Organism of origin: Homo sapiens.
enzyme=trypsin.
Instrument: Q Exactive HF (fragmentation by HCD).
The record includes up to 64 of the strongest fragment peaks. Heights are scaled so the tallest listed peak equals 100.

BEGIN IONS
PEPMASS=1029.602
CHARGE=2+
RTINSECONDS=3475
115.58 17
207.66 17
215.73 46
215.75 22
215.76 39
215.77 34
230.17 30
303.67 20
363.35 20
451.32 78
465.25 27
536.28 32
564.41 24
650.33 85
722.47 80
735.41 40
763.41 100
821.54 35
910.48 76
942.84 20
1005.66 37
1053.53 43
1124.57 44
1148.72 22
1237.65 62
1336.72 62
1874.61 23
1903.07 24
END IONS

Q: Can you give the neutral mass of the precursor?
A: 2057.189 Da, obtained as 2 × (m/z − 1.00728).

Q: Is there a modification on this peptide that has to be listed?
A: Yes. Modification entry: a TMTpro tag on the N-terminus, carbamidomethylation on C1, methylation on E6 and a TMTpro tag on K13.

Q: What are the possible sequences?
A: [TMTpro]-C[Carbamidomethyl]ANLFE[Methyl]ALVGTLK[TMTpro] - 90%

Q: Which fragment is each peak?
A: 451.32: y1, 465.25: b1, 536.28: b2, 564.41: y2, 650.33: b3, 722.47: y4, 735.41: a4, 763.41: b4, 821.54: y5, 910.48: b5, 1005.66: y7, 1053.53: b6, 1124.57: b7, 1148.72: y8, 1237.65: b8, 1336.72: b9

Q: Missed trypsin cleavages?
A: There are none.